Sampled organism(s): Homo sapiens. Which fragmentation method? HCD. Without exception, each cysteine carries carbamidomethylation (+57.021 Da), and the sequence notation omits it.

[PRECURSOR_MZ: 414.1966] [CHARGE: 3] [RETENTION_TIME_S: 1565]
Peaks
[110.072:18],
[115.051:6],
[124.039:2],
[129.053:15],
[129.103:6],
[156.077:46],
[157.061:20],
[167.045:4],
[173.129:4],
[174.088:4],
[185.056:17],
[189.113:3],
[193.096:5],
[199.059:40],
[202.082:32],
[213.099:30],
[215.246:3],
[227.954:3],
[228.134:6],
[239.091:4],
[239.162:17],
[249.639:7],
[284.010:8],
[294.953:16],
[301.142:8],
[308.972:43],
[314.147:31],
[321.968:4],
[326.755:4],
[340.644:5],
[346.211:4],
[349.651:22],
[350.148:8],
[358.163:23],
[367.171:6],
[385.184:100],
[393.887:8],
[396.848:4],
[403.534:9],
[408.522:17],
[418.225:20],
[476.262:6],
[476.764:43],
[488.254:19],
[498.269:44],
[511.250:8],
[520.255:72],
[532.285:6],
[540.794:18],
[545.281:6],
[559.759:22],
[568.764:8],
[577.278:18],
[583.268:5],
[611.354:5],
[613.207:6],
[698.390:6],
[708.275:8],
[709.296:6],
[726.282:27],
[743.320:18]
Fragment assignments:
156.077,y1
213.099,y2
314.147,y3
385.184,y4
193.096,y4(2+)
498.269,y5
249.639,y5(2+)
611.354,y6
698.390,y7
418.225,y8(2+)
520.255,y10(2+)
577.278,y11(2+)
202.082,b2
743.320,b7
367.171,y4-H2O
488.254,y10-CH4SO(2+)
511.250,y10-H2O(2+)
545.281,y11-CH4SO(2+)
568.764,y11-NH3(2+)
185.056,b2-NH3
613.207,b6-NH3
726.282,b7-NH3
174.088,a2
408.522,precursor-NH3(3+)
110.072,imm H
Ranked matches:
- SNGM(+15.99)HSLIATGH | 99%
Modified residues: oxidation on M4
Monoisotopic mass: 1239.5666 Da
Error: +1.1 ppm
Cleavages seen: 10 of 11
Protein match: Pre-rRNA-processing protein TSR1 homolog (TSR1, Q2NL82)
Neutral mass: 1239.568 Da
Residues the ladder does not order: G3-M4